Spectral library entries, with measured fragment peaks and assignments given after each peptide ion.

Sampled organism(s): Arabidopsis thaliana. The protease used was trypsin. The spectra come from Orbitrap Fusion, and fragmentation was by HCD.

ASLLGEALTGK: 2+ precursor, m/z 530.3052
86.088	2	?
86.091	4	?
86.097	67	imm L/I
113.072	2	?
129.104	3	y1-H2O
131.083	6	a2
141.068	2	b2-H2O
147.115	2	y1
159.079	9	b2
173.131	6	internal-SL-CO
181.623	2	?
187.074	2	internal-GE
199.184	12	internal-LL-CO
201.126	5	internal-SL
204.138	9	y2
227.179	4	internal-LL
254.122	2	?
254.154	56	b3-H2O
258.113	7	internal-GEA
272.165	15	b3
305.187	24	y3
343.203	2	internal-ALTG
357.255	3	a4
371.199	5	internal-LGEA
385.252	3	b4
394.737	2	y8^2
418.273	7	y4
454.236	2	?
456.285	2	?
472.248	5	?
489.312	14	y5
567.323	2	?
618.355	7	y6
657.367	5	y7-H2O
675.174	2	?
675.379	100	y7
770.456	2	y8-H2O
788.465	50	y8
901.551	10	y9
988.580	3	y10
Reliability: 0.99